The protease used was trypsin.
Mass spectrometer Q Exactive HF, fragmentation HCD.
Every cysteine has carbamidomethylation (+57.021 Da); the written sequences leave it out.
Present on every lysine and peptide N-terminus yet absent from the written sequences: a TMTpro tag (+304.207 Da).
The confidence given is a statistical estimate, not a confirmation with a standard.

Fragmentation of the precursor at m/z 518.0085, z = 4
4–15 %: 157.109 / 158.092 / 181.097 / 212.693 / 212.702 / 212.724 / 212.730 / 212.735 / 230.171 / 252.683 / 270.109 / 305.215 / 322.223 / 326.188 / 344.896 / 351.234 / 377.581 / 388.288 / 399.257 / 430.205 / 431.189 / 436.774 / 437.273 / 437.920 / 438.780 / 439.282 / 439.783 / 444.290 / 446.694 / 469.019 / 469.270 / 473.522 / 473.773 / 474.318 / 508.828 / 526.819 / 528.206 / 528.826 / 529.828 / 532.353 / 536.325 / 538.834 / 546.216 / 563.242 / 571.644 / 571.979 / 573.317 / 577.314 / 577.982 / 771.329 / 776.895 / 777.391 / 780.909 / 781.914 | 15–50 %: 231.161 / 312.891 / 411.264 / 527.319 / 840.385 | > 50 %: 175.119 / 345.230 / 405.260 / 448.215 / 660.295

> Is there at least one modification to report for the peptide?
Yes. The peptide carries the following: phosphorylation on S4 and phosphorylation on T6.

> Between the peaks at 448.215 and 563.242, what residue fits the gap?
The residue matching the gap of 115.027 is aspartate (D), residue mass 115.027.

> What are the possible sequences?
RAKS(ph)PT(ph)PDGSER
Certainty: near certain, 99%

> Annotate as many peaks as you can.
157.109: y1-H2O, 158.092: y1-NH3, 175.119: y1, 231.161: b1²⁺, 270.109: int(PDG), 305.215: cleaved tag, 322.223: b3³⁺, 430.205: y4-H2O, 431.189: y4-NH3, 448.215: y4, 474.318: b3-NH3²⁺, 532.353: b2, 546.216: y5-NH3, 563.242: y5, 660.295: y6, 840.385: y8-H3PO4

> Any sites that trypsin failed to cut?
Cleavage was missed after R1 and K3, for a total of 2.

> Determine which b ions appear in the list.
b1, b2 and b3.

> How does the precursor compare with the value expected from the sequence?
Calculated m/z: 518.0073; error: +2.3 ppm.